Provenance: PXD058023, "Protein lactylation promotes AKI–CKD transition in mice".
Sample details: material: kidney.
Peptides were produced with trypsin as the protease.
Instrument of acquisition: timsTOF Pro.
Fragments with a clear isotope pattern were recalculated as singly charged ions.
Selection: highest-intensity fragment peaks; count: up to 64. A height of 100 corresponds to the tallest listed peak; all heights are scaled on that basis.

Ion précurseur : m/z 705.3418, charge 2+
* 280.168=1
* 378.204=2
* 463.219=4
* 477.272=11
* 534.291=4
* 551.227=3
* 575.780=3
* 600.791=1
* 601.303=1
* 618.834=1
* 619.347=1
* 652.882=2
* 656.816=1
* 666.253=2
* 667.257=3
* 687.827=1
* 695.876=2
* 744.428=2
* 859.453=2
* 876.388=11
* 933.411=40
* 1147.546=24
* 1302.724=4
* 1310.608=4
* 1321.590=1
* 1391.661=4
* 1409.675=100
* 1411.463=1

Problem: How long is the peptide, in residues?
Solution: Residues: 11.

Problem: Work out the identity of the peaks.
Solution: y4 551.227, y5 666.253, y7 876.388, y8 933.411, y9 1147.546, y10 1310.608, b3 477.272, b4 534.291, b6 744.428, b7 859.453, precursor 1409.675, internal-YK[hydroxyisobutyryl] 378.204

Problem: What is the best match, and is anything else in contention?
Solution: VYK[hydroxyisobutyryl]GPLDC[Carbamidomethyl]SER (prob. 0.90)